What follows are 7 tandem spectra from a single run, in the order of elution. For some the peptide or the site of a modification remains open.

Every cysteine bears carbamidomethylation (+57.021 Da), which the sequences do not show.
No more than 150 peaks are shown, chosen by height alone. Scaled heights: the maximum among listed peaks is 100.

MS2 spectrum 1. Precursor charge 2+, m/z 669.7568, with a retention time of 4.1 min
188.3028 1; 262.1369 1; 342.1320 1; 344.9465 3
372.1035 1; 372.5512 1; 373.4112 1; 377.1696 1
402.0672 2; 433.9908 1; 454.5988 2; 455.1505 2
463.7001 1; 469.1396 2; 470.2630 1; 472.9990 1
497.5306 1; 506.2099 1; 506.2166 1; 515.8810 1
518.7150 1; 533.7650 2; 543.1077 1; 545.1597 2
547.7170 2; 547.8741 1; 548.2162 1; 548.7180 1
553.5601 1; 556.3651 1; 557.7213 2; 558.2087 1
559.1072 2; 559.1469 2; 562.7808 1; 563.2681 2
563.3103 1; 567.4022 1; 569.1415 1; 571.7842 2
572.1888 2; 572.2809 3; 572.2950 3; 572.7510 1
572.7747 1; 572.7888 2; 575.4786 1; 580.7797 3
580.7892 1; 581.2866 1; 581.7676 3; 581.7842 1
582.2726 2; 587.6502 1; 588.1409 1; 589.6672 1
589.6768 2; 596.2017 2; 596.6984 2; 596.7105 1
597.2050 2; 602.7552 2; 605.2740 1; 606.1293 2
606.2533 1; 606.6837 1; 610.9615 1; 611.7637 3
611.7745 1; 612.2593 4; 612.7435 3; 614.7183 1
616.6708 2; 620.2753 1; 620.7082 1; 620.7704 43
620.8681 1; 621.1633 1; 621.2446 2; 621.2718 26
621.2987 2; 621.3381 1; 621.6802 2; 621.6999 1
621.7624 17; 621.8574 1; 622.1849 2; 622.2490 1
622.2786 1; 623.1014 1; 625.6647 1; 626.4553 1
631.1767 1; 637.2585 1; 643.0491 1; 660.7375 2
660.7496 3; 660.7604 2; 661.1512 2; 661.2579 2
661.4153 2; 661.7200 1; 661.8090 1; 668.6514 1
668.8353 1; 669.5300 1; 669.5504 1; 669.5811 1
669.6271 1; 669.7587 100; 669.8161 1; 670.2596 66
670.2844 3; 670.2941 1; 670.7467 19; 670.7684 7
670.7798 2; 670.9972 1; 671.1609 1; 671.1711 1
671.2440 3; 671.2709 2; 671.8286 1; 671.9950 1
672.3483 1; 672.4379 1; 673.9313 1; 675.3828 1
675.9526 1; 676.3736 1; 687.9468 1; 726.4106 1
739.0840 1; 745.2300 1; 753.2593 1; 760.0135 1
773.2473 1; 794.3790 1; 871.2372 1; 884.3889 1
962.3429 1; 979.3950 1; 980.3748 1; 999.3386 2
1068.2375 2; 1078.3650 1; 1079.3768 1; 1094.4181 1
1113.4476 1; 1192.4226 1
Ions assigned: 262.1369 (y2), 377.1696 (y3), 506.2099 (y4), 605.2740 (y5), 962.3429 (b7), 596.6984 (b9 2+), 1078.3650 (y8-NH3), 979.3950 (b8-H3PO4), 1094.4181 (b9-H3PO4), 547.7170 (b9-H3PO4 2+), 620.7704 (precursor-H3PO4 2+), 660.7496 (precursor-H2O 2+), 548.2162 (b9-H3PO4 2+ isotope), 548.7180 (b9-H3PO4 2+ 2nd isotope), 597.2050 (b9 2+ isotope), 1079.3768 (y8-NH3 isotope)
Proposed sequence: RSS(+79.97)RS(+79.97)VEDDK
Conf.: speculative
Next best: RS(+79.97)SRS(+79.97)VEDDK (speculative); RS(+79.97)S(+79.97)RSVEDDK (speculative)
The site of the modification is ambiguous.
Protein's organism: Homo sapiens

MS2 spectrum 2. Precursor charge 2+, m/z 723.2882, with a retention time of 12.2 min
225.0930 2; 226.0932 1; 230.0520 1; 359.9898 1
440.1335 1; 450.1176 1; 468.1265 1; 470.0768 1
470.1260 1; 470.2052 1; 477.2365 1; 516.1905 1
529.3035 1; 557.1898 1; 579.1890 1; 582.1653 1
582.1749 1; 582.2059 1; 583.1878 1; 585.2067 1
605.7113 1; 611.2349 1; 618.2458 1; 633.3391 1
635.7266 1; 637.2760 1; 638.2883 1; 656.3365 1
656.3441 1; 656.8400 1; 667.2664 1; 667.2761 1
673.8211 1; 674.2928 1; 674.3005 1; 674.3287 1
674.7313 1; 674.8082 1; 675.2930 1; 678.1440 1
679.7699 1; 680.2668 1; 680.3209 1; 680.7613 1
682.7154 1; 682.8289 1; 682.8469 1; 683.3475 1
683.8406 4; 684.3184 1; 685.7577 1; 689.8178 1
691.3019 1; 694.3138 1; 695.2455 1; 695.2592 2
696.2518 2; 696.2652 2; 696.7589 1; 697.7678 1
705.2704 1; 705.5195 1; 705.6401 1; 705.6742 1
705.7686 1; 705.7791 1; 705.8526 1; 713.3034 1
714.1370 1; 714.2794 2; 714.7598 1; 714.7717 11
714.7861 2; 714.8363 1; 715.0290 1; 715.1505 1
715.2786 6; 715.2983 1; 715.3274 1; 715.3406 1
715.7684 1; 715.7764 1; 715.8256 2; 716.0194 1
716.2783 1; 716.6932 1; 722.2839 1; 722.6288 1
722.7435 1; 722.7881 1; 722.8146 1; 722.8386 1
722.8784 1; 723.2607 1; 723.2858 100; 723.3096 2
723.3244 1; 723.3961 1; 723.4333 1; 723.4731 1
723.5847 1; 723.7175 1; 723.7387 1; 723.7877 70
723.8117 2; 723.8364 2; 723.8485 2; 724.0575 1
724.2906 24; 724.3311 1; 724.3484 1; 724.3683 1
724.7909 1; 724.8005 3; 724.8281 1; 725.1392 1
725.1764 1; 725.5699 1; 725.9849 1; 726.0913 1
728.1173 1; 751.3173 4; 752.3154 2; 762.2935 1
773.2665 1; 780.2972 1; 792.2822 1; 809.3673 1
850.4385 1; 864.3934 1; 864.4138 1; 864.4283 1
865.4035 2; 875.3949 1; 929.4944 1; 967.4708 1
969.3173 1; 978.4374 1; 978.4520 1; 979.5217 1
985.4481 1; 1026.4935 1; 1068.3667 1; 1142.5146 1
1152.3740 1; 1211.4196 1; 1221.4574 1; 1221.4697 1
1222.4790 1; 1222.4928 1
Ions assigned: 477.2365 (y4), 637.2760 (y5), 751.3173 (y6), 864.3934 (y7), 978.4374 (y8), 1221.4697 (y9), 611.2349 (y9 2+), 679.7699 (y10 2+), 468.1265 (b3), 582.1749 (b4), 695.2592 (b5), 969.3173 (b7), 450.1176 (b3-H2O), 792.2822 (b6-NH3), 1152.3740 (b9-H2O), 440.1335 (a3), 674.2928 (precursor-H3PO4 2+), 714.2794 (precursor-H2O 2+), 714.7717 (precursor-NH3 2+), 723.2858 (precursor 2+), 585.2067 (int(Y(+79.97)NIN)), 680.2668 (y10 2+ isotope), 714.7861 (precursor-H2O 2+ isotope), 752.3154 (y6 isotope), 1222.4790 (y9 isotope)
Proposed sequence: SHY(+79.97)NINCNSTR
Conf.: firm
Next best: n/a
Formula: C54H85N20O23PS; Cleavages seen: 7 of 10; Protein's organism: Homo sapiens

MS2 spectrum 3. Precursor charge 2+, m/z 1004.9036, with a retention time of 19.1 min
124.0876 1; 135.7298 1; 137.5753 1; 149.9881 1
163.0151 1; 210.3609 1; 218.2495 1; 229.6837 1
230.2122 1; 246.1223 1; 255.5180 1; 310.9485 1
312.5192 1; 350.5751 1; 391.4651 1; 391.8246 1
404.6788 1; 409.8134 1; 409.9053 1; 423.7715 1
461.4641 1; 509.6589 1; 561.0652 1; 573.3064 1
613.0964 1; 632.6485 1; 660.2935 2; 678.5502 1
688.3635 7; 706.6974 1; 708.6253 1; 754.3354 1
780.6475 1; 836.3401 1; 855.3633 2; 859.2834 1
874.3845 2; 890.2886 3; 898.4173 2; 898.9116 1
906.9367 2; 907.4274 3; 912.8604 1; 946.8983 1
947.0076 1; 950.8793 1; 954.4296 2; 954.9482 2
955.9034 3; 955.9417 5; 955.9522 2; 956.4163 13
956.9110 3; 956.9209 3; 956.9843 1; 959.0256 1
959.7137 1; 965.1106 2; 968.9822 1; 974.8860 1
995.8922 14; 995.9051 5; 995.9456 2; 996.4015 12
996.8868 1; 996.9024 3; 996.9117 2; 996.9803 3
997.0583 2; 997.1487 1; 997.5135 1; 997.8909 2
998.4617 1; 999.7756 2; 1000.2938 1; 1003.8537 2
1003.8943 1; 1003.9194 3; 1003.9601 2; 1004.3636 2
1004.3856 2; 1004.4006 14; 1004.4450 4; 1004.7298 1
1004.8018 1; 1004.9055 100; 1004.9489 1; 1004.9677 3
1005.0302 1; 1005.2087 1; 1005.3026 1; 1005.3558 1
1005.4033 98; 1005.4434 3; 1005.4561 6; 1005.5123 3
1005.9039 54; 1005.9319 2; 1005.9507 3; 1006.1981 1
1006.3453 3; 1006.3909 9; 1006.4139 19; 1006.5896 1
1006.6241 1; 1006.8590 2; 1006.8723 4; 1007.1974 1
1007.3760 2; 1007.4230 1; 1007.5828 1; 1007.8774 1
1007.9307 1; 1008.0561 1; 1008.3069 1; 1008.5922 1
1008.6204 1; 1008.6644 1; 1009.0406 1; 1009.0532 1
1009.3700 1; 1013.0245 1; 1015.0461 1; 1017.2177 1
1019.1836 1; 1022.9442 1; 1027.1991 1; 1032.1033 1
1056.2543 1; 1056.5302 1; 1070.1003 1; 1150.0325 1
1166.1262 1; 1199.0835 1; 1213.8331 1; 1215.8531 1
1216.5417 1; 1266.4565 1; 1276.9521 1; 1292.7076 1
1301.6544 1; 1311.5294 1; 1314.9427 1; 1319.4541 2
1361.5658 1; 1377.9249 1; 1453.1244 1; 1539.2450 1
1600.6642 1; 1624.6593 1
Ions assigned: 688.3635 (y6), 855.3633 (y7), 954.4296 (y8), 660.2935 (b6), 573.3064 (y5-H2O), 955.9034 (precursor-H3PO4 2+), 995.9051 (precursor-H2O 2+), 1004.9055 (precursor 2+)
Proposed sequence: ERESSANNS(+79.97)VS(+79.97)PSESLR
Conf.: fair
Next best: n/a

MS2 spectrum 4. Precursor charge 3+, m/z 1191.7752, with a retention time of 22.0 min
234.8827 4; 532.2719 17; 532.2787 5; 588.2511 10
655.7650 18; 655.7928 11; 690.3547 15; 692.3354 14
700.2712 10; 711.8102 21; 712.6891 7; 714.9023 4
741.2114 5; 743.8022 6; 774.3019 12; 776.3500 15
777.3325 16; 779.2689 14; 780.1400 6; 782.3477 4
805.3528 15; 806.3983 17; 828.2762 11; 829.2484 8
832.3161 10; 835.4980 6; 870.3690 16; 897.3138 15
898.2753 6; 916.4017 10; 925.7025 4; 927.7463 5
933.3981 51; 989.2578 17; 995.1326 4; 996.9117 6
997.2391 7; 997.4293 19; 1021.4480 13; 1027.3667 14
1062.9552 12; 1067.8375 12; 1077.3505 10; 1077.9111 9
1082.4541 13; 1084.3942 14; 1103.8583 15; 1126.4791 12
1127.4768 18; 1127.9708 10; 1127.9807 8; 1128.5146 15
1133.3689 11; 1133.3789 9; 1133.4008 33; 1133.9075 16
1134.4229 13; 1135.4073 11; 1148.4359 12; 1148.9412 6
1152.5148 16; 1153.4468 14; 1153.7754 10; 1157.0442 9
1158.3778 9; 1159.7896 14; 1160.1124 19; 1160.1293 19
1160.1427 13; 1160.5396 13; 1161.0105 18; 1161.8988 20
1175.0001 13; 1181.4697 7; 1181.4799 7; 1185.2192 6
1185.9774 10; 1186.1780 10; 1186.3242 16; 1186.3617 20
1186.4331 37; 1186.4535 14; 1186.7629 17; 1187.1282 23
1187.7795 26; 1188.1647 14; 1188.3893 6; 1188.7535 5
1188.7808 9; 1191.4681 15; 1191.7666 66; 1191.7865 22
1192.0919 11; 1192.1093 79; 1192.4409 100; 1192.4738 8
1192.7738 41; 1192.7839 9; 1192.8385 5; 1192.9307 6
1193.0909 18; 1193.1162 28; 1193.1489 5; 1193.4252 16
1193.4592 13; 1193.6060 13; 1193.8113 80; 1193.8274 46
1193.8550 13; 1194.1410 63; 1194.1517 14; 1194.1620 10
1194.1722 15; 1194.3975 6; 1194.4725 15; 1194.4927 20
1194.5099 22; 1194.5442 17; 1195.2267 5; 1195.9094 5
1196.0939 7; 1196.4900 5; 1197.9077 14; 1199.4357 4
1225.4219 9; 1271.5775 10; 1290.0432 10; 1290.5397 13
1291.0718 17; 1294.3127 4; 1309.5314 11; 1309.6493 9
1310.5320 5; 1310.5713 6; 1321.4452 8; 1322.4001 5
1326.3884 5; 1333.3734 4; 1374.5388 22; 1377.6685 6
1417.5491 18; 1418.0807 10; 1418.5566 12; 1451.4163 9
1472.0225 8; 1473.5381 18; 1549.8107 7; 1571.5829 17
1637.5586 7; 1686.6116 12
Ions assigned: 532.2719 (y5), 690.3547 (y7), 1021.4480 (y10), 1181.4697 (y11), 1309.5314 (y13), 711.8102 (y14 2+), 776.3500 (y15 2+), 933.3981 (y18 2+), 997.4293 (y19 2+), 1126.4791 (y21 2+), 1290.0432 (y24 2+), 741.2114 (b8), 1322.4001 (b13), 1451.4163 (b14), 916.4017 (y9-H2O), 1290.5397 (y24 2+ isotope), 1310.5320 (y13 isotope)
Proposed sequence: EGGGDS(+79.97)SASS(+79.97)PTEEEQEQGEIGACSDEGTAQEGK
Conf.: tentative
Next best: EGGGDSS(+79.97)ASS(+79.97)PTEEEQEQGEIGACSDEGTAQEGK (speculative); EGGGDS(+79.97)SAS(+79.97)SPTEEEQEQGEIGACSDEGTAQEGK (speculative); EGGGDSS(+79.97)AS(+79.97)SPTEEEQEQGEIGACSDEGTAQEGK (speculative)
The site of the modification is ambiguous.
Protein's organism: Homo sapiens

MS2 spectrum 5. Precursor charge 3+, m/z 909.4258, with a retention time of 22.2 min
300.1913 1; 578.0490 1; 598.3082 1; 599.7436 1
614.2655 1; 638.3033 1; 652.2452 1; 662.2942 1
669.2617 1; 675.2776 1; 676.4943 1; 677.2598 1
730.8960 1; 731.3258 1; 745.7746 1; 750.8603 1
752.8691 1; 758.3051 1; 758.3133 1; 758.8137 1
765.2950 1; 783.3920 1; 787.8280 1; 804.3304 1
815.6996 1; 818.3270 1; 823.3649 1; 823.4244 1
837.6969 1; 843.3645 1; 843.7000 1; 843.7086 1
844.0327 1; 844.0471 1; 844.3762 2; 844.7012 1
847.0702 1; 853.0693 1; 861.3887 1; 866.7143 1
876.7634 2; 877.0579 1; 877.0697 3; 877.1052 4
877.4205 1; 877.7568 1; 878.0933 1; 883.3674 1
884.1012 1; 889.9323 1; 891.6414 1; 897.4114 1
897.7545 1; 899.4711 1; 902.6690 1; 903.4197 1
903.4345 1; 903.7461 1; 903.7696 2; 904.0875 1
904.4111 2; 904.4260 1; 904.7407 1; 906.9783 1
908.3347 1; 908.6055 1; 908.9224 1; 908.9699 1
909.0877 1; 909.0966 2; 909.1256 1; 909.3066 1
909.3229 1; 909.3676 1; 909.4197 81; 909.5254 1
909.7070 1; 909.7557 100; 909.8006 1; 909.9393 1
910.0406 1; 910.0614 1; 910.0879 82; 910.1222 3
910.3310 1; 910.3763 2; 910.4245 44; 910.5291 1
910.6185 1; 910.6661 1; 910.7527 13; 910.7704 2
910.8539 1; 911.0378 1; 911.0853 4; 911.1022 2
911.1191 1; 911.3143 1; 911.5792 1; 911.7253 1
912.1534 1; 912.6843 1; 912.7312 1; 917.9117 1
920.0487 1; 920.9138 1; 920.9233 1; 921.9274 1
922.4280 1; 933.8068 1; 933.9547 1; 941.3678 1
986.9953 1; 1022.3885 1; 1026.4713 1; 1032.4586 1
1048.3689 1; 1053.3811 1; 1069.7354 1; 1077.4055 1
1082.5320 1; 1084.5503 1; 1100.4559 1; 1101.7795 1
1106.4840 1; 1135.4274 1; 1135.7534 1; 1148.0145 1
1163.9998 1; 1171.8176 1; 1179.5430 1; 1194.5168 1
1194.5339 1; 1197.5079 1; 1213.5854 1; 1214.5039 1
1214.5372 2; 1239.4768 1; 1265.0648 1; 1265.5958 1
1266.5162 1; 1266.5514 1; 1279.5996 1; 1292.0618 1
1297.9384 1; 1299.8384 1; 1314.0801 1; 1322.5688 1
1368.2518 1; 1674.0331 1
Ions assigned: 675.2776 (y4), 804.3304 (y5), 1194.5168 (y8), 1322.5688 (y9), 920.9233 (y14 2+), 1106.4840 (y16 2+), 1314.0801 (y20 2+), 300.1913 (b3), 758.3133 (b6), 1082.5320 (b9), 1026.4713 (b17 2+), 1148.0145 (b18 2+), 876.7634 (precursor-H3PO4 3+), 903.4197 (precursor-H2O 3+), 909.4197 (precursor 3+), 877.1052 (precursor-H3PO4 3+ isotope), 903.7461 (precursor-H2O 3+ isotope), 904.0875 (precursor-H2O 3+ 2nd isotope), 904.4260 (precursor-H2O 3+ 3rd isotope), 909.7557 (precursor 3+ isotope)
Proposed sequence: VVTTNY(+79.97)KPVANHQYNIEY(+79.97)ERK
Conf.: good
Next best: n/a
Formula: C115H178N32O41P2; Cleavages seen: 11 of 20; Protein's organism: Homo sapiens

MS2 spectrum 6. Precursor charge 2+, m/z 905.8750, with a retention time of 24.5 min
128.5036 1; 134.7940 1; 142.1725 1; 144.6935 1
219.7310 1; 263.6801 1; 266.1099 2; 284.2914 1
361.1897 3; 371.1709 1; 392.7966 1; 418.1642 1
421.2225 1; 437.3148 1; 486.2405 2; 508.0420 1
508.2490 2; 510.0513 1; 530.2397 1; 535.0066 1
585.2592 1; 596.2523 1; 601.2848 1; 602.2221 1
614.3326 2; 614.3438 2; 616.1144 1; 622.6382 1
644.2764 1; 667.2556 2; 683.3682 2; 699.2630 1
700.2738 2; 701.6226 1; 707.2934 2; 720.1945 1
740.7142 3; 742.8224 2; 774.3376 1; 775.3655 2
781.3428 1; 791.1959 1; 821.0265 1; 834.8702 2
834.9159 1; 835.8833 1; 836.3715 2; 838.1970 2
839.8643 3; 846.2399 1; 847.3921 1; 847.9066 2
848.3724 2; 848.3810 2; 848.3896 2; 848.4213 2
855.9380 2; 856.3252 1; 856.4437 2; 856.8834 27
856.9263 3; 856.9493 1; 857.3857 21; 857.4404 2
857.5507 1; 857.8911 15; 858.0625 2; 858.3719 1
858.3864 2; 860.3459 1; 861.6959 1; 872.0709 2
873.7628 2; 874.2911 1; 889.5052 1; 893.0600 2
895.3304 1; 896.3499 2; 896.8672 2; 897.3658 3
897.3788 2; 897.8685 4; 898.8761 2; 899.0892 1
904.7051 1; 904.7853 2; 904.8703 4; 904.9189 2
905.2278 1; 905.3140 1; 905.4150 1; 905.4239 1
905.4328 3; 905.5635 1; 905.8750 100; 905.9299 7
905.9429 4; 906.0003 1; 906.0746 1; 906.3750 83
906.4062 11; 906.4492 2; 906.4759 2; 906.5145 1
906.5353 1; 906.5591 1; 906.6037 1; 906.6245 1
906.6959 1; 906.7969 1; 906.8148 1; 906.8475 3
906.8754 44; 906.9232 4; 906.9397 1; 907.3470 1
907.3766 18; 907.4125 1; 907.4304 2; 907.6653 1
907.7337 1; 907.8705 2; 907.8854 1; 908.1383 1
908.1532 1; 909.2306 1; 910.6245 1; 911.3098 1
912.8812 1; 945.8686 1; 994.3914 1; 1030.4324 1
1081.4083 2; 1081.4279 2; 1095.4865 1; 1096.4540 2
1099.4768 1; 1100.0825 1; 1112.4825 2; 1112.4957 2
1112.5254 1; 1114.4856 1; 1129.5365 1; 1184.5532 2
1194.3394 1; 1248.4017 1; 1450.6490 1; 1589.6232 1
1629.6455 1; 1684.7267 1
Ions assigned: 361.1897 (y3), 614.3326 (y5), 781.3428 (y6), 1112.4825 (y9), 707.2934 (y11 2+), 742.8224 (y12 2+), 699.2630 (b6), 1030.4324 (b9), 683.3682 (y6-H3PO4), 994.3914 (y8-NH3), 1129.5365 (y10-H3PO4), 856.8834 (precursor-H3PO4 2+), 896.8672 (precursor-H2O 2+), 897.3658 (precursor-NH3 2+), 905.8750 (precursor 2+), 857.3857 (precursor-H3PO4 2+ isotope), 857.8911 (precursor-H3PO4 2+ 2nd isotope), 858.3864 (precursor-H3PO4 2+ 3rd isotope), 897.8685 (precursor-NH3 2+ isotope)
Proposed sequence: (-17.03)-QNTAWDTETS(+79.97)PRGER
Conf.: firm
Next best: n/a
Formula: C71H108N23O31P; Cleavages seen: 6 of 14; Protein's organism: Homo sapiens

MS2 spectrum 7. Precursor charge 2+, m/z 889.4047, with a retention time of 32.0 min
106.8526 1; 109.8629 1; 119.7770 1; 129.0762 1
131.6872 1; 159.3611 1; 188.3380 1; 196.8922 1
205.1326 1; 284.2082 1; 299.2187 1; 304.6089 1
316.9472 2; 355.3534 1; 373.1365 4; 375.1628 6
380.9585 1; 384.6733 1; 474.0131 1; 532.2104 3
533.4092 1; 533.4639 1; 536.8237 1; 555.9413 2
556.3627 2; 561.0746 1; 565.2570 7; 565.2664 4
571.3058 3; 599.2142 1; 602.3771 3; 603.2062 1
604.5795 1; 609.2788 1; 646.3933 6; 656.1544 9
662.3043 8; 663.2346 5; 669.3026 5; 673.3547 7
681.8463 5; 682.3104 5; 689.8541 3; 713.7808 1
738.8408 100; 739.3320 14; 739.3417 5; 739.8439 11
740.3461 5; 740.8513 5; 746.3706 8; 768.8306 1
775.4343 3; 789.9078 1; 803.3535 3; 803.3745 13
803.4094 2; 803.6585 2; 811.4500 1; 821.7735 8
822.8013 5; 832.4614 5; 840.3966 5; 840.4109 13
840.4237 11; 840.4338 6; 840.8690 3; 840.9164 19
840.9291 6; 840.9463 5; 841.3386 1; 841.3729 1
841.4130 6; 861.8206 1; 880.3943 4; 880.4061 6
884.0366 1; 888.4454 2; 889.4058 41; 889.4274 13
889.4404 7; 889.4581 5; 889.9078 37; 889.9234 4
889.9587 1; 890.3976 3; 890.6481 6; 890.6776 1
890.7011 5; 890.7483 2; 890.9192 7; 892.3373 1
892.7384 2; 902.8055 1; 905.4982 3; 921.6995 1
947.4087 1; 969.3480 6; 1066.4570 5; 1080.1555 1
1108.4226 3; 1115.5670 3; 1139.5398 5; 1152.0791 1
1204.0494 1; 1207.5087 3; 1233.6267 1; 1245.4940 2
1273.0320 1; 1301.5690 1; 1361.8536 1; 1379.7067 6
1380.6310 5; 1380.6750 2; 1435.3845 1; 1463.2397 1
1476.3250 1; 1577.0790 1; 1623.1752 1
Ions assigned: 646.3933 (y6), 775.4343 (y7), 832.4614 (y8), 1115.5670 (y11), 738.8408 (y14 2+), 803.3535 (y15 2+), 663.2346 (b6), 1245.4940 (b12), 689.8541 (y14-H3PO4 2+), 565.2570 (b6-H3PO4), 662.3043 (b7-H3PO4), 840.4109 (precursor-H3PO4 2+), 880.3943 (precursor-H2O 2+), 889.4058 (precursor 2+), 373.1365 (int(DAGE)), 739.3417 (y14 2+ isotope)
Proposed sequence: ATEPPS(+79.97)PDAGELSLASR
Conf.: firm
Next best: n/a
Formula: C71H117N20O31P; Cleavages seen: 7 of 16; Protein's organism: Homo sapiens

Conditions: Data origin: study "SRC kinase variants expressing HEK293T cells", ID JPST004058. The specimen is from Homo sapiens. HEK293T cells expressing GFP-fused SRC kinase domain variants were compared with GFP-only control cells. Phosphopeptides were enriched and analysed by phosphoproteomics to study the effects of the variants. Sample conditions: strain: HEK293T; material: cell lysate; extract: TiO2 phosphopeptide enrichment. The enzyme used for digestion was trypsin.